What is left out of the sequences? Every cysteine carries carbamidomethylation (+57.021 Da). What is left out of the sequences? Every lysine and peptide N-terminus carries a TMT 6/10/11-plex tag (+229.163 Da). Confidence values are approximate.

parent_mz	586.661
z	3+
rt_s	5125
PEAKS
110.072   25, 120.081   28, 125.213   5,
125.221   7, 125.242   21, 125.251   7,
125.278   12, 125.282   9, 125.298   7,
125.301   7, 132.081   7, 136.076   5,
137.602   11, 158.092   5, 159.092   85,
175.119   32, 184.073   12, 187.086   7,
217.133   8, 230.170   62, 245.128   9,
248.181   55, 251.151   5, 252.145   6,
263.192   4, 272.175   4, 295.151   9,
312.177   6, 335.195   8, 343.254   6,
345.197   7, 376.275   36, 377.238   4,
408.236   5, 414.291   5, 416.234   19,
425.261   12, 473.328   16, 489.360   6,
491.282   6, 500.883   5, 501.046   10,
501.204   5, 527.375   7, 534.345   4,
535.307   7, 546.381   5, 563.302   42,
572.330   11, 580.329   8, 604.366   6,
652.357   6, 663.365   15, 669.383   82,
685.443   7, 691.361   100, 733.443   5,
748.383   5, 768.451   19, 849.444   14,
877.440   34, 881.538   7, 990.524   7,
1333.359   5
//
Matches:
* DAFQWLVPFLHR | 0.99
Molecular formula: C83[13C]4H125N20[15N]O18
Calculated mass: 1756.9616 Da
Matched intensity: 66%
Cleavages seen: 11 of 11
Taxon: Gadus morhua
Observed mass: 1756.961 Da
Residues whose order the peaks leave open: none
Annotated peaks: 110.072 -> Imm-H | 120.081 -> Imm-F | 158.092 -> y1-NH3 | 159.092 -> Imm-W | 175.119 -> y1 | 217.133 -> internal PF-CO | 230.170 -> tag ion | 245.128 -> internal PF | 251.151 -> internal LH | 295.151 -> y2-NH3 | 312.177 -> y2 | 335.195 -> y5²⁺ | 345.197 -> b1 | 408.236 -> y3-NH3 | 416.234 -> b2 | 425.261 -> y3 | 535.307 -> a3 | 563.302 -> b3 | 572.330 -> y4 | 652.357 -> y5-NH3 | 663.365 -> y10-NH3²⁺ | 669.383 -> y5 | 691.361 -> b4 | 768.451 -> y6 | 849.444 -> a5 | 877.440 -> b5 | 881.538 -> y7 | 990.524 -> b6

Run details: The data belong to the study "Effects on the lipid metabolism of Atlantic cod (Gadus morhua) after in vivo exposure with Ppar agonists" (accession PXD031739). Sample source (organism): Gadus morhua. Conditions of this sample: material: liver. Cleaved with trypsin. Mass spectrometer Q Exactive, fragmentation HCD.